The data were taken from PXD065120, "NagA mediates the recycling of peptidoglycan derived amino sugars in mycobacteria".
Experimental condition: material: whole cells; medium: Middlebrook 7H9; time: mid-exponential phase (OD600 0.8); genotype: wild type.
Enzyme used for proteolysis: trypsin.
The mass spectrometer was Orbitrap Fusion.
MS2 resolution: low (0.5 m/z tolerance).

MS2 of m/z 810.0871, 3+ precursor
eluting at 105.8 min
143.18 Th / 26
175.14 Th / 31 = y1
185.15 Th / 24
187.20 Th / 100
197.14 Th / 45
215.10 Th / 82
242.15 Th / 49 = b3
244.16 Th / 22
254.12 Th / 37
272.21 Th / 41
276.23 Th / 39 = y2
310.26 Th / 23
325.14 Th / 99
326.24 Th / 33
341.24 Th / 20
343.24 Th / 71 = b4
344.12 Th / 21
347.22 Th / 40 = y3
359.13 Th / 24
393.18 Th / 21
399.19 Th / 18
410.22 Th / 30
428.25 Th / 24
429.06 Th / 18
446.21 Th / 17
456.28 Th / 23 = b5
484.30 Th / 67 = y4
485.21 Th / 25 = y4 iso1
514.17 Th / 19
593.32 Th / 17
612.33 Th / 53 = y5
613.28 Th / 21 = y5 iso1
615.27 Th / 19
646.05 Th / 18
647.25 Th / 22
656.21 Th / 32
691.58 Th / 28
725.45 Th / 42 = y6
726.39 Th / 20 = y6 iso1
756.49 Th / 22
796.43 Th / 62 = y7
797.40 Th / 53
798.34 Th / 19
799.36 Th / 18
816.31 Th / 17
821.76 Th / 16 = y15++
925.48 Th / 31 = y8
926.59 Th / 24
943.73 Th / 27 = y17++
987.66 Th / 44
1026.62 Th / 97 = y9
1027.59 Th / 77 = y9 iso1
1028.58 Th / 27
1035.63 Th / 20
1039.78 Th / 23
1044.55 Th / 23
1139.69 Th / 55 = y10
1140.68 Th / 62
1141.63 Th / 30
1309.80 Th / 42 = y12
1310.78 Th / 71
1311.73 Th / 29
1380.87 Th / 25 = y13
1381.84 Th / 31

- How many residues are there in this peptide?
  Its length is 23 residues.

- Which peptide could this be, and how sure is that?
  AGITLSDENFAGLLTEAIQHATR
Certainty: 99%

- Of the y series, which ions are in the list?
  y1, y2, y3, y4, y5, y6, y7, y8, y9, y10, y12, y13, y15 and y17.

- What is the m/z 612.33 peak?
  The ion y5 accounts for m/z 612.33: the last 5 residues (QHATR), charge 1+.

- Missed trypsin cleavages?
  The peptide contains none.

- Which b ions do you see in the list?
  b3, b4 and b5.